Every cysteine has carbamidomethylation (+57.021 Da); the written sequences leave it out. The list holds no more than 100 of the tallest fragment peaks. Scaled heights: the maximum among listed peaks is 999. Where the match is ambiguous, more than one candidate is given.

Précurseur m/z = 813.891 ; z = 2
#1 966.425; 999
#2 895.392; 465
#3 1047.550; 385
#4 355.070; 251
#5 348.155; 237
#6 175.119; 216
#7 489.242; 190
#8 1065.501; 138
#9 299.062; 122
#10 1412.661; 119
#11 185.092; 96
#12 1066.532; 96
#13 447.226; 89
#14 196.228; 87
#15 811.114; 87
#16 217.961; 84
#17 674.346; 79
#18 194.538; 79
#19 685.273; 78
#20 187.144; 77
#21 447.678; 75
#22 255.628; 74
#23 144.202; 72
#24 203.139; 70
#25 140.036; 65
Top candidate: ITPSYVAFSGDQGER
Assignment confidence: 0.90
Modified residues: none
Elemental formula: C71H107N19O25
Intensity explained: 61%
Source protein: Endoplasmic reticulum chaperone BiP homolog (hsp-4, P20163)
Labelled peaks:
  175.119 y1
  185.092 int. PS
  187.144 a2
  348.155 int. PSY
  447.226 int. PSYV
  489.242 y4
  895.392 y8
  966.425 y9
  1065.501 y10
  1412.661 y13

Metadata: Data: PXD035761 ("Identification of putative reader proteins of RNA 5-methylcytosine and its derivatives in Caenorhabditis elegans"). Organism of origin: Caenorhabditis elegans. Experimental condition: material: whole worm lysate, RNA bait pulldown; time: gravid adult; medium: NGM plates with E. coli HB101. enzyme=trypsin. Run on Q Exactive. Where isotope peaks gave a fragment's charge, it was converted to its singly charged m/z.